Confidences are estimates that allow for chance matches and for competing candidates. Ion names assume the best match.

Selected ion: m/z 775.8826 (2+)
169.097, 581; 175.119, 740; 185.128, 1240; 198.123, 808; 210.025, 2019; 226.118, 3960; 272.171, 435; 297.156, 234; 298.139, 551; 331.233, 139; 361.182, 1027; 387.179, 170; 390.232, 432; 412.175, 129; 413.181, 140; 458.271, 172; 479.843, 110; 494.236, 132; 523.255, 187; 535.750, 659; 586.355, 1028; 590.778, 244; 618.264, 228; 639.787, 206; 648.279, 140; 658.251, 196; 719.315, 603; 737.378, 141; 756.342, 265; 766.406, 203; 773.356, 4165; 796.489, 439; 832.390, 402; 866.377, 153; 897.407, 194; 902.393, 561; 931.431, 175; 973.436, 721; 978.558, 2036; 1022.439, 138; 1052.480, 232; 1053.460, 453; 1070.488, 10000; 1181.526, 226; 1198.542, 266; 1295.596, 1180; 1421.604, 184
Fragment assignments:
  169.097 internal AP
  175.119 y1
  185.128 b2
  198.123 internal PQ-CO
  226.118 internal PQ
  297.156 internal APQ
  298.139 internal PAE
  361.182 y3
  413.181 internal EPW
  535.750 y9^2
  590.778 y10-H2O^2
  639.787 y11-NH3^2
  773.356 y6
  902.393 y7
  973.436 y8
  1052.480 y9-H2O
  1053.460 y9-NH3
  1070.488 y9
  1181.526 y10-NH3
  1198.542 y10
  1295.596 y11
What it could be:
  LAAPQPAEPWEGER [confident]
PTMs: none
Precursor error: -1.2 ppm
Matched intensity: 73%
Order not fixed by the main ion series: L1-A2, P9-E11, G12-E13

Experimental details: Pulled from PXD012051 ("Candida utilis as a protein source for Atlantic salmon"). The sample under study is from Salmo salar. Sample conditions: material: blood plasma. Digestion protease: trypsin. Spectra from Q Exactive.